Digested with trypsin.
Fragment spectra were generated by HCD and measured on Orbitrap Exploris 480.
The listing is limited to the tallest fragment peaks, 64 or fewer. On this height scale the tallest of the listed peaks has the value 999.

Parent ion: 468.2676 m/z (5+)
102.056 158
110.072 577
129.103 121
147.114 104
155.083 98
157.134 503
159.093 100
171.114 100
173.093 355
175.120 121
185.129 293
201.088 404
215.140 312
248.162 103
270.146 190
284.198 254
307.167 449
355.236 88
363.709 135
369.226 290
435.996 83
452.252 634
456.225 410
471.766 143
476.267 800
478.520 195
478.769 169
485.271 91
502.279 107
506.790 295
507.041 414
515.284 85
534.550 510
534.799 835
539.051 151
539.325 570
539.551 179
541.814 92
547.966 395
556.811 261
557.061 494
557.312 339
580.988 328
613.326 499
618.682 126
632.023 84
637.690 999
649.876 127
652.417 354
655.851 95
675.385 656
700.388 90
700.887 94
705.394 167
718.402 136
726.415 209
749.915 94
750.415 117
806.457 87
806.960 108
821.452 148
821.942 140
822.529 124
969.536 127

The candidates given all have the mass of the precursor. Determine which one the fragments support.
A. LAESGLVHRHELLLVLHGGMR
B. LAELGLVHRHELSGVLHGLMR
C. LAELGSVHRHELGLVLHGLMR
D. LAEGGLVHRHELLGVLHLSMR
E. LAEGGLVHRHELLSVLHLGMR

(B)

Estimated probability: 99%
Annotation:
102.06  immonium E
110.07  immonium H
157.13  a2+
171.11  int LG
173.09  int AE-CO
175.12  y1+
185.13  b2+
201.09  int AE
284.20  int LGL
307.17  y5++
363.71  y6++
476.27  y4+
485.27  y9++
502.28  y13+++
541.81  y10++
547.97  y14+++
580.99  y15+++
613.33  y5+
618.68  y16+++
637.69  y17+++
675.39  y18+++
718.40  y19+++
726.42  y6+
806.46  b15++
806.96  b15++ isotope
821.45  y14++
969.54  y9+